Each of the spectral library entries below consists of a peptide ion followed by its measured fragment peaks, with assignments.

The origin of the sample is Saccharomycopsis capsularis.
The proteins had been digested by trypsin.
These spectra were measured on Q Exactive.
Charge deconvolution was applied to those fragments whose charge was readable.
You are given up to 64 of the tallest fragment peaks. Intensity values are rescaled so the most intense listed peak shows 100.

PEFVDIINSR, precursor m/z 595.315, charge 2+
    287.054 : 100
    227.102 : 81 [b2]
    199.107 : 63 [a2]
    963.519 : 62 [y8]
    717.385 : 48 [y6]
    602.359 : 46 [y5]
    816.453 : 32 [y7]
    374.170 : 32 [b3]
    1092.561 : 20 [y9]
    489.275 : 15 [y4]
    120.080 : 15 [imm F]
    136.075 : 15
    303.159 : 14
    357.067 : 13
    355.064 : 12
    449.106 : 12
    299.059 : 12
    175.118 : 8 [y1]
    110.071 : 8
    285.008 : 8
    156.076 : 7
    1189.605 : 7
    376.191 : 7 [y3]
    219.148 : 6
    362.170 : 6 [FVD internal]
    359.165 : 5 [y3-NH3]
    588.262 : 5 [b5]
    237.123 : 5
    129.102 : 4
    239.095 : 4
    360.026 : 4
    167.055 : 4
    330.039 : 4
    287.006 : 4
    140.106 : 3
    1074.547 : 3 [y9-H2O]
    229.117 : 3 [DI internal]
    181.096 : 3
    445.242 : 3
    262.149 : 2 [y2]
    133.076 : 2
    130.086 : 2
    472.246 : 2 [y4-NH3]
    158.092 : 2 [y1-NH3]
    249.122 : 2
    241.092 : 2
    245.124 : 2 [y2-NH3]
    201.122 : 2 [DI-CO internal]
    431.057 : 2
    247.107 : 2
    147.112 : 2
    199.180 : 2
    102.055 : 2 [imm E]
    165.047 : 2
    359.025 : 2
    219.059 : 2
    945.500 : 2
    228.134 : 2 [IN internal]
    472.906 : 2
    355.105 : 2
    158.044 : 2
    700.363 : 2 [y6-NH3]
    173.128 : 2
    155.081 : 2
Confidence in the match: 0.99

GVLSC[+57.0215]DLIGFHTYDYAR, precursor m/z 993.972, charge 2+
    1129.499 : 100 [y9]
    409.218 : 47 [y3]
    363.095 : 29 [SC[+57.0215]D internal]
    175.118 : 29 [y1]
    129.102 : 27 [a2]
    788.354 : 27 [y6]
    925.416 : 26 [y7]
    1242.582 : 26 [y10]
    157.097 : 20 [b2]
    276.063 : 17 [C[+57.0215]D internal]
    476.178 : 16 [LSC[+57.0215]D internal]
    270.179 : 16 [b3]
    201.123 : 15 [LS internal]
    1072.475 : 14 [y8]
    926.404 : 12
    110.071 : 11 [imm H]
    272.087 : 10
    225.159 : 9
    687.300 : 9 [y5]
    357.213 : 8 [b4]
    136.075 : 8 [imm Y]
    389.148 : 8 [C[+57.0215]DL internal]
    524.242 : 7 [y4]
    515.189 : 7
    1355.635 : 7
    133.042 : 7 [imm C(cam)]
    246.156 : 7 [y2]
    248.069 : 6 [SC[+57.0215] internal]
    120.080 : 6 [imm F]
    859.875 : 6
    458.170 : 6
    173.127 : 5 [LS-CO internal]
    745.348 : 5 [b7]
    339.201 : 5 [b4-H2O]
    717.360 : 5 [a7]
    343.141 : 5
    469.277 : 5
    589.262 : 5
    228.097 : 5
    448.183 : 5
    204.133 : 5
    632.263 : 4 [b6]
    565.261 : 4 [y9++]
    327.165 : 4
    147.112 : 4
    700.328 : 4
    210.086 : 3
    185.056 : 3
    1470.674 : 3 [y12]
    643.306 : 3
    226.118 : 3
    727.336 : 3 [b7-H2O]
    1388.681 : 3
    227.174 : 3 [LI internal]
    1111.489 : 3 [y9-H2O]
    244.092 : 3
    455.231 : 3
    859.383 : 3 [y14++]
    1630.708 : 3 [y13]
    1717.754 : 3 [y14]
    284.196 : 3 [LIG internal]
    1200.572 : 2
    614.253 : 2 [b6-H2O]
    976.471 : 2
Confidence in the match: 0.99